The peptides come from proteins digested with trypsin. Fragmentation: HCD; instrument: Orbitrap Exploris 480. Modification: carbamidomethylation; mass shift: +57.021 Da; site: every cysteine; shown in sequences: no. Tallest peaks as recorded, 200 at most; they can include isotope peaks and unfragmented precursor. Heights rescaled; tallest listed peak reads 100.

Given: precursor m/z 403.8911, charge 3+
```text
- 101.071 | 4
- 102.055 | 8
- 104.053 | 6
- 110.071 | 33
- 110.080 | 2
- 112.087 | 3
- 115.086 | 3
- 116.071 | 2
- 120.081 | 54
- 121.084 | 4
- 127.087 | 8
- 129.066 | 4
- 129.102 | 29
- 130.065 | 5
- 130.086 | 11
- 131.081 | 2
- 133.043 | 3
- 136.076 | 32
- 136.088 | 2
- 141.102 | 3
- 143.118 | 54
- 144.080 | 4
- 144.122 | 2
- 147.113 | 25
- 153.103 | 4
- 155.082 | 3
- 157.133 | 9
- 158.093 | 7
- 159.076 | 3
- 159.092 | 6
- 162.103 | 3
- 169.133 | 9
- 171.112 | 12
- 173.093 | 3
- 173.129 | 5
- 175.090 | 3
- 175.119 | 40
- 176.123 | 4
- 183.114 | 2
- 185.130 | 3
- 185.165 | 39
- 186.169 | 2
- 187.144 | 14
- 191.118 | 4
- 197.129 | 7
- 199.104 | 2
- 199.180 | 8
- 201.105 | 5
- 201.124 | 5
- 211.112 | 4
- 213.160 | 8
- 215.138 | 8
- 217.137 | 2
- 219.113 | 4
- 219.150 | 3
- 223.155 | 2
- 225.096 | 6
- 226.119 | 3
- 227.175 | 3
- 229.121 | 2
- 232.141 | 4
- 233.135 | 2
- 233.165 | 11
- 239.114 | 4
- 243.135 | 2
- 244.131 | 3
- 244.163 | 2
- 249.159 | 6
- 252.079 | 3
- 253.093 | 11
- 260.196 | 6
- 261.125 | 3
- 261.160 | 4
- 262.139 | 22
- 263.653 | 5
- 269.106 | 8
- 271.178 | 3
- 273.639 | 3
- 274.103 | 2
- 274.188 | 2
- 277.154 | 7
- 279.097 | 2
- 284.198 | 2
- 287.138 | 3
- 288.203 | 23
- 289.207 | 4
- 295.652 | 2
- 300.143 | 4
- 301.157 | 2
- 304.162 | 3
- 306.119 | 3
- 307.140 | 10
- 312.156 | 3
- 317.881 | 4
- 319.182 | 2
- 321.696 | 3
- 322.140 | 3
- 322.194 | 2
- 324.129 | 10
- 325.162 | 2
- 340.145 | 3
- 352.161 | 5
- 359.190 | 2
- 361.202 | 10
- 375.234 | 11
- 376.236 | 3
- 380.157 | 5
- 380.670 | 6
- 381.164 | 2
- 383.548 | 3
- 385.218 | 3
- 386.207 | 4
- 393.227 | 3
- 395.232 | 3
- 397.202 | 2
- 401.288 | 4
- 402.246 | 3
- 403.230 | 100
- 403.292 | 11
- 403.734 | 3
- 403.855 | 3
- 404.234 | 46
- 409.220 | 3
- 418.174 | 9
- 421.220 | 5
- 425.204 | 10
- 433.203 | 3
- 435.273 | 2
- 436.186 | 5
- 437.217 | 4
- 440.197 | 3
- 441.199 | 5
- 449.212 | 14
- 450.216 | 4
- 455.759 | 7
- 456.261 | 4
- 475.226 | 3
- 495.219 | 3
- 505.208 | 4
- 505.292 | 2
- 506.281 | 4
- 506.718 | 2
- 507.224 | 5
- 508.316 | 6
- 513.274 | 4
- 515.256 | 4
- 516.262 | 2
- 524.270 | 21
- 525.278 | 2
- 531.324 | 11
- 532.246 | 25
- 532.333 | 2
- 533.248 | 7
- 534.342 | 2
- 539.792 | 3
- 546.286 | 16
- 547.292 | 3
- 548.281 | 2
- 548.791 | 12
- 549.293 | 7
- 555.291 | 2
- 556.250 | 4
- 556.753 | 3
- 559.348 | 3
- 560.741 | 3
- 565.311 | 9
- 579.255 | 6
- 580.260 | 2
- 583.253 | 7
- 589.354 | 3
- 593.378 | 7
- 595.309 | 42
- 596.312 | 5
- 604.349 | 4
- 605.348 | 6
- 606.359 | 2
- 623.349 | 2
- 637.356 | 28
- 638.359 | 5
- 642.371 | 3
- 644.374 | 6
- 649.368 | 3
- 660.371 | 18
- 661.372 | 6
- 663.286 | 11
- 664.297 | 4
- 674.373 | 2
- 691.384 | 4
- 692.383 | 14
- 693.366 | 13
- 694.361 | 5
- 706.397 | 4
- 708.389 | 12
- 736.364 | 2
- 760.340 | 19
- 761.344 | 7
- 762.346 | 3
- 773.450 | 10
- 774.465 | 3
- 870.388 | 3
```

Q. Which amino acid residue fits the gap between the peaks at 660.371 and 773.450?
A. The difference is 113.079, which corresponds to leucine or isoleucine (L/I), residue mass 113.084.

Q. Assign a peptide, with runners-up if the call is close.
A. LADHIEGVISR - 0.99

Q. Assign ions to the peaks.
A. 175.119: y1 | 110.071: immonium H | 660.371: y6 | 548.791: y10^2 | 531.324: y5 | 375.234: y3 | 773.450: y7 | 157.133: a2 | 102.055: immonium E | 549.293: y10^2 13C | 455.759: y8^2 | 158.093: y1-17 | 661.372: y6 13C | 437.217: b4 | 219.113: b4^2 | 513.274: y9^2 | 456.261: y8^2 13C | 176.123: y1 13C | 112.087: immonium R-17 | 409.220: a4 | 539.792: y10-18^2 | 185.130: b2 | 376.236: y3 13C | 736.364: b7

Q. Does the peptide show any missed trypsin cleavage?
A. No, none.

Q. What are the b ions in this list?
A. b2, b4 and b7.